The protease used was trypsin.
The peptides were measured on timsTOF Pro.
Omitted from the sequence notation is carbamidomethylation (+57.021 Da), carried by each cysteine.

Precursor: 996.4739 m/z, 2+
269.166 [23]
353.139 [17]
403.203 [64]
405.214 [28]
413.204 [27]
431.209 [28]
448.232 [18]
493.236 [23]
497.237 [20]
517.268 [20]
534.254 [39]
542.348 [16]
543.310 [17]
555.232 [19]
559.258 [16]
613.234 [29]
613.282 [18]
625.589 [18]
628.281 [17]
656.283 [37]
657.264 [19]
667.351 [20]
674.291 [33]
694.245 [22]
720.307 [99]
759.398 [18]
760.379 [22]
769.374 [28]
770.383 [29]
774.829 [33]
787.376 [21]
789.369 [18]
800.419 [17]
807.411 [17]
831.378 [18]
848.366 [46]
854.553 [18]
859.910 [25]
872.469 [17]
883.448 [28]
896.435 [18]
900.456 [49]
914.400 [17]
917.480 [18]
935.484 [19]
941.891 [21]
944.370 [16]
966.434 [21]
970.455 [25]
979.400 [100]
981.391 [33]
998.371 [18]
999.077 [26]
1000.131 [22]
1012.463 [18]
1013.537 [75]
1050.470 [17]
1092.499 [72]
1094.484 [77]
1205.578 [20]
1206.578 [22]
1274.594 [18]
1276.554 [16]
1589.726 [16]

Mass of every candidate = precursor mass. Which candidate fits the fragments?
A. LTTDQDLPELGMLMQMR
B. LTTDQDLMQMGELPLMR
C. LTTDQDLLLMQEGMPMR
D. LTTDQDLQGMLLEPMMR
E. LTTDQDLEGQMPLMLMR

C, i.e. LTTDQDLLLMQEGMPMR. Matched ions (b and y): 4 for A, 4 for B, 12 for C, 5 for D and 4 for E.

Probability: 98%
Peaks accounted for: 403.203 = y3 | 413.204 = b4-H2O | 431.209 = b4 | 534.254 = y4 | 559.258 = b5 | 656.283 = b6-H2O | 657.264 = b6-NH3 | 674.291 = b6 | 720.307 = y6 | 769.374 = b7-H2O | 787.376 = b7 | 848.366 = y7 | 900.456 = b8 | 979.400 = y8 | 1013.537 = b9 | 1092.499 = y9 | 1205.578 = y10 | 1206.578 = y10 13C | 1589.726 = b14